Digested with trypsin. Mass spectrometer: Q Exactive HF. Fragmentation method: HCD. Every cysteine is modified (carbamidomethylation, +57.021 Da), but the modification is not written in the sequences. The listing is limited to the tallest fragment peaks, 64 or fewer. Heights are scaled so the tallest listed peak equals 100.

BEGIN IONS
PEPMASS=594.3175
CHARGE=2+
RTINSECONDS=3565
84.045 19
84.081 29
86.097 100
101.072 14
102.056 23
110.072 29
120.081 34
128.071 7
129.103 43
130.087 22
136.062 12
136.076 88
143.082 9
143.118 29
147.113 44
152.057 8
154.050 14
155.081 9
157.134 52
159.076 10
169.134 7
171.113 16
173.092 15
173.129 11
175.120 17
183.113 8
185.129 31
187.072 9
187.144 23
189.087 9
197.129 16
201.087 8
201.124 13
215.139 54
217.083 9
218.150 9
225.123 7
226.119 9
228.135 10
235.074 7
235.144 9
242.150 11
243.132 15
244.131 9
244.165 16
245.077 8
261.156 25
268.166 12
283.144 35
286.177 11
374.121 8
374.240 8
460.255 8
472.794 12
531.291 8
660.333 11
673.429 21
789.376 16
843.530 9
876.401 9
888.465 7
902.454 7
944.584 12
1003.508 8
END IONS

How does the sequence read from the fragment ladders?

Precursor at m/z 594.3175 and 2+, hence neutral mass 1186.620 Da.

With water plus a proton (19.018) as the starting point, the y ladder from the C-terminus reads:
y1 147.113: +128.095 = K
y2 261.156: +114.043 = N
y4 460.255: +199.099 = perhaps A + Q (order unknown)
y5 531.291: +71.036 = A
y6 660.333: +129.042 = E
y7 789.376: +129.043 = E
y8 902.454: +113.078 = L/I
y9 1003.508: +101.054 = T
MH+ minus the last y ion: 184.12 = perhaps A + L/I (order unknown)

Take a proton (1.007) as the start and read the b series from the N-terminus:
b2 185.129: +184.122 = perhaps A + L/I (order unknown)
b3 286.177: +101.048 = T

Together the steps give {184.122}TLEEA{199.099}NK, with each open stretch written as its mass. Mass does not tell L from I, so L stands for either.

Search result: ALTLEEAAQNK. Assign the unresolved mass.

The gap of 184.122 is AL, calculated 184.121.
The gap of 199.099 is AQ, calculated 199.096.
Total: 1186.619 Da calculated, 1186.620 Da from the precursor.

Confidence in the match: 99%
What each peak is: imm E-H2O at 84.05, imm K-NH3 at 84.08, imm L/I at 86.10, imm Q at 101.07, imm E at 102.06, y1-H2O at 129.10, y1-NH3 at 130.09, y1 at 147.11, a2 at 157.13, b2 at 185.13, y2-NH3 at 244.13, y2 at 261.16, b3-H2O at 268.17, b3 at 286.18, y4 at 460.26, y5 at 531.29, y6 at 660.33, y7 at 789.38, y8 at 902.45, y9 at 1003.51